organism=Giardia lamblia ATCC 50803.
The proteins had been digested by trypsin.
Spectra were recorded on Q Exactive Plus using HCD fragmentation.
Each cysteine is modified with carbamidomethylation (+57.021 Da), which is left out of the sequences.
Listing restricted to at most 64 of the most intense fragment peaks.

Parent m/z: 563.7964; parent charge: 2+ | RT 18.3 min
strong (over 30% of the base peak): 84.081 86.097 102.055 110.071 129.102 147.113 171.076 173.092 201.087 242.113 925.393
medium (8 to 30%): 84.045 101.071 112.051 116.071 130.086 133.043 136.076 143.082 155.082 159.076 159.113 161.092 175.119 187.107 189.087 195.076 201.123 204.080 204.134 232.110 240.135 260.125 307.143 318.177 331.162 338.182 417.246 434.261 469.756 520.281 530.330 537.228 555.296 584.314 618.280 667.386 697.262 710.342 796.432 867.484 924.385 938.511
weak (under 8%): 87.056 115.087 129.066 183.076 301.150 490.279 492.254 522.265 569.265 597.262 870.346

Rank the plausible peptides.
- STAAEHLVNGK (99%)

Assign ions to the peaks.
173.092	internal TA
86.097	immonium L/I
129.102	y1-18
201.087	internal AE
84.081	immonium K-17
102.055	immonium E
147.113	y1
242.113	b3-18
171.076	b2-18
110.071	immonium H
204.134	y2
189.087	b2
155.082	internal TA-18
84.045	immonium E-18
469.756	y9(2+)
161.092	a2
667.386	y6
143.082	internal AA
130.086	y1-17
318.177	y3
260.125	b3
417.246	y4
938.511	y9
796.432	y7
530.330	y5
520.281	y10(2+)
187.107	y2-17
710.342	b7
331.162	b4
183.076	internal AE-18
569.265	a6
301.150	y3-17
87.056	immonium N
597.262	b6
115.087	internal AA-28

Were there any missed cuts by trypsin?
The peptide contains none.

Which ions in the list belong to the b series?
b2, b3, b4, b6 and b7.